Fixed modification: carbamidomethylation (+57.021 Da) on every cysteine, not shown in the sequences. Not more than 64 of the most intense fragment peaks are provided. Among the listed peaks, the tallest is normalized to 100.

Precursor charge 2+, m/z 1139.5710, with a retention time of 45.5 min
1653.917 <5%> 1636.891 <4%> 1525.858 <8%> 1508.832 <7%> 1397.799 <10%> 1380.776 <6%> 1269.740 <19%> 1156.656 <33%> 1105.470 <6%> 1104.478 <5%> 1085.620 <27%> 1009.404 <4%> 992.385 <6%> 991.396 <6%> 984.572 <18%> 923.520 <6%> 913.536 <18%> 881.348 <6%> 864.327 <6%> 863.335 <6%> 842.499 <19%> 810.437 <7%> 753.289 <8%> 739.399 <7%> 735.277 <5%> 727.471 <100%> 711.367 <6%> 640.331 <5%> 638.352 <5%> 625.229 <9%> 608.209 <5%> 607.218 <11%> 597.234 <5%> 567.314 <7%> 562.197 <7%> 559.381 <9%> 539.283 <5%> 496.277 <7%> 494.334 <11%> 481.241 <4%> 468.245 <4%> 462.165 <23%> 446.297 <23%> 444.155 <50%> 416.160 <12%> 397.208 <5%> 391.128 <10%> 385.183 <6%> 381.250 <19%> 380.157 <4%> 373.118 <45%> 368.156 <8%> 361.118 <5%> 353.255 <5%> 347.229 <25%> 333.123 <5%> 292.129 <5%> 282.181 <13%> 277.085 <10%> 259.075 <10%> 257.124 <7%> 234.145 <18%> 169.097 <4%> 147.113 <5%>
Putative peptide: EM[+15.9949]NAYQQQLATAADPALVISK [secure]
Modified residues: oxidation on M2; Precursor error: -1.6 ppm; Share of listed intensity explained: 86%; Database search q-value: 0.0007
What each peak is:
727.471: y7
444.155: b4-H2O
373.118: b3-H2O
1156.656: y12
1085.620: y11
347.229: y3
446.297: y4
462.165: b4
1269.740: y13
381.250: internal PALV
842.499: y8
913.536: y9
984.572: y10
234.145: y2
282.181: internal PAL
607.218: b5-H2O
494.334: internal PALVI
1397.799: y14
277.085: b2
259.075: b2-H2O
391.128: b3
625.229: b5
559.381: y5
1525.858: y15
753.289: b6
1508.832: y15-NH3
257.124: internal QQ
864.327: b7-NH3
385.183: internal QQQ
1380.776: y14-NH3
992.385: b8-NH3
863.335: b7-H2O
881.348: b7
991.396: b8-H2O
1105.470: b9-NH3
397.208: internal DPAL
292.129: internal YQ
333.123: internal M[+15.9949]NA
147.113: y1
1104.478: b9-H2O
1653.917: y16
597.234: a5
735.277: b6-H2O
1636.891: y16-NH3
1009.404: b8
169.097: internal PA

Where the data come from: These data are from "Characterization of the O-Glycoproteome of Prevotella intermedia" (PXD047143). The sample under study is from Prevotella intermedia ATCC 25611 = DSM 20706. Conditions of this sample: strain: ATCC 25611. Enzyme: trypsin. Instrument of acquisition: Orbitrap Fusion Lumos.